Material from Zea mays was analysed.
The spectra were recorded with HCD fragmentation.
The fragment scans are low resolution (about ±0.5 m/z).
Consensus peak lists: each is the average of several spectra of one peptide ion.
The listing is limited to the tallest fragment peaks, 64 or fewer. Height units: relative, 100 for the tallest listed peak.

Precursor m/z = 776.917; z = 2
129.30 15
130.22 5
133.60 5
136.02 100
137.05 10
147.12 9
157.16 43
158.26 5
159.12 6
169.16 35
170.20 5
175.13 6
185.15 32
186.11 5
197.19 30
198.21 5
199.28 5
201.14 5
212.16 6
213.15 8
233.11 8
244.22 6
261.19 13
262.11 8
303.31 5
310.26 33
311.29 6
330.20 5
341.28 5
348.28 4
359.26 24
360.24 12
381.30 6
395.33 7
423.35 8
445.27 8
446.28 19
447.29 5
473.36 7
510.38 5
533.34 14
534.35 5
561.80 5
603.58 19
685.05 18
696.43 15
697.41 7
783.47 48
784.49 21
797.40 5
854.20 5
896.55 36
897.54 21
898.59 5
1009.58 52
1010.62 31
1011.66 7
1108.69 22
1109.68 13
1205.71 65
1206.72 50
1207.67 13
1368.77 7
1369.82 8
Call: AIYPVLISYSSPDK
ID confidence: very high, 99%
Modifications: none
Elemental formula: C73H113N15O22
Residues whose order the peaks leave open: A1-I2, P12-D13
Fragment assignments:
m/z 129.30: y1-H2O
m/z 136.02: Imm-Y
m/z 147.12: y1
m/z 157.16: a2
m/z 185.15: b2
m/z 244.22: y2-H2O
m/z 330.20: b3-H2O
m/z 341.28: y3-H2O
m/z 348.28: b3
m/z 359.26: y3
m/z 445.27: b4
m/z 446.28: y4
m/z 447.29: y4 13C
m/z 533.34: y5
m/z 534.35: y5 13C
m/z 603.58: y11++
m/z 685.05: y12++
m/z 696.43: y6
m/z 697.41: y6 13C
m/z 783.47: y7
m/z 784.49: y7 13C
m/z 896.55: y8
m/z 897.54: y8 13C
m/z 1009.58: y9
m/z 1010.62: y9 13C
m/z 1108.69: y10
m/z 1109.68: y10 13C
m/z 1205.71: y11
m/z 1206.72: y11 13C
m/z 1368.77: y12